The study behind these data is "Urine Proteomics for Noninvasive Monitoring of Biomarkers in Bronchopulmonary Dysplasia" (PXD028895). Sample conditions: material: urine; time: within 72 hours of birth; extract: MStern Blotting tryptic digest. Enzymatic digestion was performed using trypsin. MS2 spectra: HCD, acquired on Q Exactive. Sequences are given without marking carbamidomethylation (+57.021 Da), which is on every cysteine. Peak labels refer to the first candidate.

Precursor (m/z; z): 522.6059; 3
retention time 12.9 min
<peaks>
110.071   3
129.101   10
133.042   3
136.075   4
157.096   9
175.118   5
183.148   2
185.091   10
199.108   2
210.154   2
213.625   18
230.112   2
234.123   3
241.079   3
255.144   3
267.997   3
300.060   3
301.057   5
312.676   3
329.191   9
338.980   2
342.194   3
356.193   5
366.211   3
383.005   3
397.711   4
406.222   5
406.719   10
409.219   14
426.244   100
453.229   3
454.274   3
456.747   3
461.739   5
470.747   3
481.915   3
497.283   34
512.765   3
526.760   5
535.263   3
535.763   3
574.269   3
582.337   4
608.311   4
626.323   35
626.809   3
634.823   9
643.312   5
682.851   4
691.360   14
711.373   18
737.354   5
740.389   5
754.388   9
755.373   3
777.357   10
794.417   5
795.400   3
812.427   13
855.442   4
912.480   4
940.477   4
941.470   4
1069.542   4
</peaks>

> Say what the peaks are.
175.12: y1 +R
329.19: y3 +GP
426.24: y4 +P
213.63: y4 2+
497.28: y5 +A
626.32: y6 +E
754.39: y7 +Q
855.44: y8 +T
634.82: y11 2+ +RQE
691.36: y12 2+ +L
185.09: b2 +SP
454.27: b4 +LR
582.34: b5 +Q
711.37: b6 +E
356.19: b6 2+
812.43: b7 +T
406.72: b7 2+
940.48: b8 +Q
470.75: b8 2+
1069.54: b9 +E
535.26: b9 2+
255.14: y2-NH3
409.22: y4-NH3
608.31: y6-H2O
737.35: y7-NH3
682.85: y12-NH3 2+
794.42: b7-H2O
795.40: b7-NH3
397.71: b7-H2O 2+
461.74: b8-H2O 2+
526.76: b9-NH3 2+
157.10: a2
912.48: a8
230.11: TQ internal
535.76: b9 2+ iso1

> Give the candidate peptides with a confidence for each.
SPLRQETQEAPGPR
Est. probability: 0.99
Runners-up: none close